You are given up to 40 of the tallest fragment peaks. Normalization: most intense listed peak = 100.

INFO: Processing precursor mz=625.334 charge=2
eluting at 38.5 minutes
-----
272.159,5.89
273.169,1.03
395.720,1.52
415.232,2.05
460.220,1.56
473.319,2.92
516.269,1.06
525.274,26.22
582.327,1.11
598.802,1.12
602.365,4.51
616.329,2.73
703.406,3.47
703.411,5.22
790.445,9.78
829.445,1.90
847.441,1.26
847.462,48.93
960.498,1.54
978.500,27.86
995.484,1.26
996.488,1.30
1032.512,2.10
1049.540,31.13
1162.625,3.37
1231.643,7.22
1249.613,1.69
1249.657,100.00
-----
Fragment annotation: 473.32 (y4), 602.37 (y5), 703.41 (y6), 790.45 (y7), 395.72 (y7++), 847.46 (y8), 978.50 (y9), 1049.54 (y10), 525.27 (y10++), 1162.63 (y11), 272.16 (b3), 460.22 (b5), 829.45 (y8-H2O), 415.23 (y8-H2O++), 960.50 (y9-H2O), 1032.51 (y10-NH3), 516.27 (y10-H2O++), 616.33 (prec-H2O++), 1249.66 (prec)
Candidate sequences:
#1 SIAMGSTEGLKR (very strong, 99%)
Elemental formula: C51H92N16O18S
Theoretical neutral mass: 1248.6496 Da
Cleavages seen: 8 of 11
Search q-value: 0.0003
Measured neutral mass: 1248.653 Da
Order taken from the database: G9-R12

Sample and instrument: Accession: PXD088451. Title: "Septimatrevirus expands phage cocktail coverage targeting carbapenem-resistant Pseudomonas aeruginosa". Proteins were proteolysed with trypsin. Data acquired on timsTOF HT.